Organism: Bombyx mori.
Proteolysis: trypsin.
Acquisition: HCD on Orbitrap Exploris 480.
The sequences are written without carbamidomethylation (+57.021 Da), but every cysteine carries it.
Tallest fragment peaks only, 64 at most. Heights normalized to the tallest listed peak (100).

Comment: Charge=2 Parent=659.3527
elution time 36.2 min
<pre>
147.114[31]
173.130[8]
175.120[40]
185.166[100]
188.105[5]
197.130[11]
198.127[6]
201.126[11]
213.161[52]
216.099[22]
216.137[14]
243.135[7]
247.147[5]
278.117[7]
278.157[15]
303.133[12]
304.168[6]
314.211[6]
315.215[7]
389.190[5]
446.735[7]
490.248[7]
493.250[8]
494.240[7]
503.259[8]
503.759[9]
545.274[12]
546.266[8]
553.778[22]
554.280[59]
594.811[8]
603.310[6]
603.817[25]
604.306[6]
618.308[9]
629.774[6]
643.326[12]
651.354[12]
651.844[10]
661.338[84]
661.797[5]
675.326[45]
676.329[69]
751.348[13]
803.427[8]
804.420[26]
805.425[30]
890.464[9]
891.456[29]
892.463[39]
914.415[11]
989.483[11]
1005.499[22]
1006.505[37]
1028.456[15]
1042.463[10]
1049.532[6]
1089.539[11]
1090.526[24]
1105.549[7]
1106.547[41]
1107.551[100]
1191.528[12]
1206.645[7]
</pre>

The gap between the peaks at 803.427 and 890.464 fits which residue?
The two peaks differ by 87.037; this matches serine (S), residue mass 87.032.

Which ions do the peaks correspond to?
- y1, 175.120
- y2, 304.168
- y3, 490.248
- y5, 618.308
- y6, 675.326
- y7, 803.427
- y8, 890.464
- y10, 1105.549
- b2, 213.161
- b3, 314.211
- y9-NH3^2, 494.240
- a2, 185.166
- int. TNS, 303.133

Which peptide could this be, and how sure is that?
IVTNSKGGAWER 0.99

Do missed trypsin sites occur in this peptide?
Yes, 1: after K6.

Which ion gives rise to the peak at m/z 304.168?
Peak m/z 304.168 -> y2: the last 2 residues (ER), charge 1+.